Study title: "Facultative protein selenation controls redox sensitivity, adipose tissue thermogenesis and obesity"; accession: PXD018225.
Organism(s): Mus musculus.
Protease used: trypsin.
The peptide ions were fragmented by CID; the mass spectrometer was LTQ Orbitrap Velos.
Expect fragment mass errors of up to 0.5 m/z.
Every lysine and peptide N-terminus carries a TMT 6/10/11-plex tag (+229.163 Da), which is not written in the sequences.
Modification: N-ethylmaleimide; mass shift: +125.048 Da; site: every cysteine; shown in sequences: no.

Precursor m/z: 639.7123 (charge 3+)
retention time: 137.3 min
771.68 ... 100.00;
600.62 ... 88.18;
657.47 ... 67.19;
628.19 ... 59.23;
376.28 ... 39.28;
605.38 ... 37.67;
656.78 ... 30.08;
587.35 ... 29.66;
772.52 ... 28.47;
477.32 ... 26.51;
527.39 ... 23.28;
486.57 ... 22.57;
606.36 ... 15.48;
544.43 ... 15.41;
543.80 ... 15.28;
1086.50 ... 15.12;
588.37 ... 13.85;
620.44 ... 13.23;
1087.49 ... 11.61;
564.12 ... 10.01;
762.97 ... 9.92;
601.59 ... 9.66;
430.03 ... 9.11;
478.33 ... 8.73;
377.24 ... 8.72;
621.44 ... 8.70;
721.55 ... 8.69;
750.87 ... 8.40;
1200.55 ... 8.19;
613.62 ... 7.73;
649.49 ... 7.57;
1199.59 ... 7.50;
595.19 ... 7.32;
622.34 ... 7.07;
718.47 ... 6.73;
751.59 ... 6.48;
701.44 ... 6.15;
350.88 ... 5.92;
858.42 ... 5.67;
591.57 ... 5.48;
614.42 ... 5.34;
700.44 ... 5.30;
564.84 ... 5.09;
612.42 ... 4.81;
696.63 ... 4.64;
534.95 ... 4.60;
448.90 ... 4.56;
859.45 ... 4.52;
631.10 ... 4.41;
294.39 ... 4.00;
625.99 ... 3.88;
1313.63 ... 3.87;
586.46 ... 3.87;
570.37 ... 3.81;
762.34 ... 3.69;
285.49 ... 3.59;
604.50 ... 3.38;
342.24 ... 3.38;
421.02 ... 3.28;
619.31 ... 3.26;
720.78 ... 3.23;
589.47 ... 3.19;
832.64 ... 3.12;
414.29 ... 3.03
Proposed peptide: CVSTLLDLIQTK
Est. probability: 99%
Mods: only the fixed ones
Backbone bonds with an ion: 7 of 11
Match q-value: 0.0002
Order not shown by the fragments: C1-L5
Peaks accounted for:
376.28	y1
377.24	y1 13C
430.03	b5 2+ or a1
477.32	y2
478.33	y2 13C
486.57	b6 2+
534.95	b7-H2O 2+
543.80	b7 2+
587.35	y3-H2O or y8 2+
600.62	b8 2+
605.38	y3
606.36	y3 13C
656.78	b9 2+
700.44	y4-H2O
701.44	y4-NH3
718.47	y4
771.68	b11 2+
858.42	b5
1086.50	b7
1087.49	b7 13C
1199.59	b8